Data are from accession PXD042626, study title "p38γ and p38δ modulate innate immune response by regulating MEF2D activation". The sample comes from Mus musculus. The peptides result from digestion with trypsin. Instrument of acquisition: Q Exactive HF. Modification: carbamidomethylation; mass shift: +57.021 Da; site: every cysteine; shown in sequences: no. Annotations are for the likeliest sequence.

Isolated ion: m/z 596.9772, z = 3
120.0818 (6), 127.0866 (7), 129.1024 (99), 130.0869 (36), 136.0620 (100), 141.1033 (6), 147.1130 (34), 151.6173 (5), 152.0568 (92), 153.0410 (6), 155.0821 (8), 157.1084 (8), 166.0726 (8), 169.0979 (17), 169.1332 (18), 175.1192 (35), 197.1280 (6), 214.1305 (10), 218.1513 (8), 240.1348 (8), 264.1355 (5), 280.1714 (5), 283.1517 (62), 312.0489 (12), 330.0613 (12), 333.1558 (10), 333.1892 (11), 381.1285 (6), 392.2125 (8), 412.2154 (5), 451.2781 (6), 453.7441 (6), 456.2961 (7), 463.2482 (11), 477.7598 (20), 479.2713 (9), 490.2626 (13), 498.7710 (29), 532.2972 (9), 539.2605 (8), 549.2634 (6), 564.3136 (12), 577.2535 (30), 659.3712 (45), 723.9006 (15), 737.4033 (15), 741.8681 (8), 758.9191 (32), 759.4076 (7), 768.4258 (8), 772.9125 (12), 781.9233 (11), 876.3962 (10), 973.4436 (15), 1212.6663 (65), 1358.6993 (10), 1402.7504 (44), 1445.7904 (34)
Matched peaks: 129.1024: y1-H2O, 130.0869: y1-NH3, 147.1130: y1, 214.1305: b2, 218.1513: y2, 283.1517: b3-H3PO4, 381.1285: b3, 479.2713: y10(2+), 564.3136: p-H3PO4(3+), 577.2535: b5, 737.4033: b16-H3PO4(2+), 741.8681: b15-H2O(2+), 772.9125: b17-H3PO4(2+), 1212.6663: y13, 1402.7504: b15-H3PO4
Likeliest peptide: RGS[Phospho]PVPASSGRLPASAAK (strong)
Mods: phosphorylation on S3; Precursor mass error: +3.0 ppm; Source protein: Ribosomal protein S6 kinase alpha-4 (Rps6ka4, Q9Z2B9); Residues whose order the peaks leave open: R1-G2, P4-V5, P6-S8, S9-A16